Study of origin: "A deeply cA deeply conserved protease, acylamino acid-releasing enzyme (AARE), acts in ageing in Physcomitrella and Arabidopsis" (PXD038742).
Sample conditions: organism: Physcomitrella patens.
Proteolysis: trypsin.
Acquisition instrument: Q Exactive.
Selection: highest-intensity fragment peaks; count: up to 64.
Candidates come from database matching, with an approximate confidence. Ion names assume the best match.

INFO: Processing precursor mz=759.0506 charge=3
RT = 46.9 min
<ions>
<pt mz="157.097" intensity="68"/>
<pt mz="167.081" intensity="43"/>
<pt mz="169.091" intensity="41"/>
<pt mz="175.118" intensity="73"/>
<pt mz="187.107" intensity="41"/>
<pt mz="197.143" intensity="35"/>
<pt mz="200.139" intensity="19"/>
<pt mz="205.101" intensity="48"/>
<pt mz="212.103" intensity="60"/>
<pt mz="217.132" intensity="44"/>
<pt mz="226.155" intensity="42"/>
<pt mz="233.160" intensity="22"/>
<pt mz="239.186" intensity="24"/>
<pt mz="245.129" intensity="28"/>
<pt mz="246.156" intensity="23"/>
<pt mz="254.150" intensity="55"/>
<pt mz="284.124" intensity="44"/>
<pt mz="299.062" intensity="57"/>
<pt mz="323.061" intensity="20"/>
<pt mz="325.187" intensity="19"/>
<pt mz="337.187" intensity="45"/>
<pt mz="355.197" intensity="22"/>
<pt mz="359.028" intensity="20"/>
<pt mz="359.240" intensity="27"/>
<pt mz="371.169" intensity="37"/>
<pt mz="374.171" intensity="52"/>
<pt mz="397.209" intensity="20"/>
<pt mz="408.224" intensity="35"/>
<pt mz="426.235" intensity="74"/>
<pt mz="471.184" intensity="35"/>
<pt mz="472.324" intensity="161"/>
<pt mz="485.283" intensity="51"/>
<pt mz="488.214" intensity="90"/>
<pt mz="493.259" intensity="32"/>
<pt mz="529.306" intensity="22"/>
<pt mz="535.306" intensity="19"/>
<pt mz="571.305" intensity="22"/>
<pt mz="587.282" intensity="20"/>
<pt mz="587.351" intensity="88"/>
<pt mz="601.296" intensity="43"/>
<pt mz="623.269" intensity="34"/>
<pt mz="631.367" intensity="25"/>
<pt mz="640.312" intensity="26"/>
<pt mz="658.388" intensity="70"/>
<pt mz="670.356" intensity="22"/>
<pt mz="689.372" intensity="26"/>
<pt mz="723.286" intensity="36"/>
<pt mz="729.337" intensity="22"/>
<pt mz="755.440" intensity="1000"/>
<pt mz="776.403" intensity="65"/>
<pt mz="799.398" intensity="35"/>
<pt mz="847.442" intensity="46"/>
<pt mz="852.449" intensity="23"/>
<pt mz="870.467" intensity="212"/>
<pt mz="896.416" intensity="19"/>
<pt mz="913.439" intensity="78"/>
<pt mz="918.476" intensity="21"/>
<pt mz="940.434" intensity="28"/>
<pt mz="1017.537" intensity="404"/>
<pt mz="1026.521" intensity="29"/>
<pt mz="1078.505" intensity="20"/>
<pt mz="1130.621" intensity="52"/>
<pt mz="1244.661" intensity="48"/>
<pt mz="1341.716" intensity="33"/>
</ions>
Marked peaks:
- 175.118: y(1)+
- 246.156: y(2)+
- 359.240: y(3)+
- 472.324: y(4)+
- 587.351: y(5)+
- 658.388: y(6)+
- 755.440: y(7)+
- 870.467: y(8)+
- 1017.537: y(9)+
- 1130.621: y(10)+
- 1244.661: y(11)+
- 587.282: b(6)+
- 852.449: y(8)-H2O+
- 640.312: b(7)-H2O+
- 205.101: a(2)+
- 157.097: internal GV
- 217.132: internal PF-CO
- 245.129: internal PF
- 254.150: internal PGV
- 284.124: internal DPA
- 355.197: internal PGVT
- 374.171: internal PFE
- 397.209: internal PADL
- 426.235: internal PGVTA
- 488.214: internal PFEN
- 601.296: internal PFENI
What it could be: {"TMPGVTAPFENIFDPADLLAR": "firm, 99%"}
Mods: none
Molecular formula: C103H159N25O31S
Theoretical neutral mass: 2274.1355 Da
Error: -2.4 ppm
Matched intensity: 69%
Backbone bonds with an ion: 12 of 20
From protein: Chlorophyll a-b binding protein, chloroplastic (LOC112292747, A9SNV6)
Position in protein: 58-78
Neutral mass: 2274.130 Da